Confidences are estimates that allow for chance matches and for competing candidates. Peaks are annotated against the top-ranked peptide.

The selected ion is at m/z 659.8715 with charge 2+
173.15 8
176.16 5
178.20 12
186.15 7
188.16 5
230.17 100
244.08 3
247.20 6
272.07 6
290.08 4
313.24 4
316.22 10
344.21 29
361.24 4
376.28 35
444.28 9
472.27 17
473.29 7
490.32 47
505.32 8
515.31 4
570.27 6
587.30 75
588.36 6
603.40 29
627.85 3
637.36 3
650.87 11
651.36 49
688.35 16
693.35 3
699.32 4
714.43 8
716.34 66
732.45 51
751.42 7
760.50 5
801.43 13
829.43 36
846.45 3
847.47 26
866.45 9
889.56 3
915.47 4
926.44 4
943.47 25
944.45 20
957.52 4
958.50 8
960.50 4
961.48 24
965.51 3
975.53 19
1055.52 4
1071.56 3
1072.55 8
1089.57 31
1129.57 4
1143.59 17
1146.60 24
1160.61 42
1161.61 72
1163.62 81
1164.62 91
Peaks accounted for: 376.28 -> y1, 490.32 -> y2, 603.40 -> y3, 732.45 -> y4, 847.47 -> y5, 975.53 -> y6, 344.21 -> b1, 472.27 -> b2, 587.30 -> b3, 716.34 -> b4, 829.43 -> b5, 943.47 -> b6, 473.29 -> y2-NH3, 714.43 -> y4-H2O, 957.52 -> y6-H2O, 958.50 -> y6-NH3, 570.27 -> b3-NH3, 699.32 -> b4-NH3, 926.44 -> b6-NH3, 316.22 -> a1, 444.28 -> a2, 688.35 -> a4, 801.43 -> a5, 915.47 -> a6, 650.87 -> precursor-H2O^2+, 651.36 -> precursor-NH3^2+, 230.17 -> intact tag
Suggested sequence: (tmt)-NQDEINK(tmt) - very strong, 99%
Modifications: a TMT 6/10/11-plex tag on the N-terminus and a TMT 6/10/11-plex tag on K7 | Chemical formula: C50[13C]8H97N13[15N]2O19 | Error: -0.7 ppm | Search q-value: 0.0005 | Source protein: TFG protein (Tfg, Q9Z1A1) | Residues: 174-180 | Precursor neutral mass: 1317.728 Da | Order taken from the database: none

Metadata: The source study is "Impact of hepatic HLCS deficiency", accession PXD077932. Material from Mus musculus was analysed. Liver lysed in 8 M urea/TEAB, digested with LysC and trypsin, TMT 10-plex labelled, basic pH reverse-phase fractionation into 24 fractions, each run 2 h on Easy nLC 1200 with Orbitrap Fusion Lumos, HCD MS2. Experimental condition: run type: fraction series; material: liver; genotype: Hlcs floxed; time: 24 h fasted; tmt mix: eGFP-injected control and iCre-injected Hlcs liver knockout; fraction: 22. Proteolysis: trypsin. Acquired on Orbitrap Fusion Lumos with HCD.